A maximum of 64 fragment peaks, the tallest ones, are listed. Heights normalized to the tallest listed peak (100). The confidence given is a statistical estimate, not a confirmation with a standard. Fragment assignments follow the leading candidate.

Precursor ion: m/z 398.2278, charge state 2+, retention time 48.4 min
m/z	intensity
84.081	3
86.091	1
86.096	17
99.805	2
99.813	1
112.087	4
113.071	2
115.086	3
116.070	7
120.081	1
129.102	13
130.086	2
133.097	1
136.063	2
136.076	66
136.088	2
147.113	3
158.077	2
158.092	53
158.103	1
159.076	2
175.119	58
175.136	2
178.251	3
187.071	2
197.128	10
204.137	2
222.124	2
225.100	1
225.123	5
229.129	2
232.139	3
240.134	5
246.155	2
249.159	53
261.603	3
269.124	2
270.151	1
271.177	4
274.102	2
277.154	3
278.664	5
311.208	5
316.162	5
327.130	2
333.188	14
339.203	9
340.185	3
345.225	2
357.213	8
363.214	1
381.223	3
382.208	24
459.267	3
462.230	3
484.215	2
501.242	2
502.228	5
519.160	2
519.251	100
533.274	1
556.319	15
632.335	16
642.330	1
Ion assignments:
y1 175.119
y1-NH3 158.092
internal PNLG 382.208
immonium L/I 86.096
y5 556.319
b2 240.134
y5++ 278.664
immonium R-NH3 112.087
y4 459.267
immonium K-NH3 84.081
y2 232.139
y3 345.225
b2-H2O 222.124
y5-NH3++ 270.151
Shortlist:
1. (-17.03)-QKPNLGR [near certain]
Calculated mass: 794.4399 Da | Error: +1.5 ppm | Backbone bonds with an ion: 5 of 6 | Neutral mass: 794.441 Da | Stretches of unproven order: Q1-K2

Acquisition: Recorded for this sample: organism: Saccharomyces cerevisiae. The digesting enzyme was trypsin. Fragmentation was done with HCD.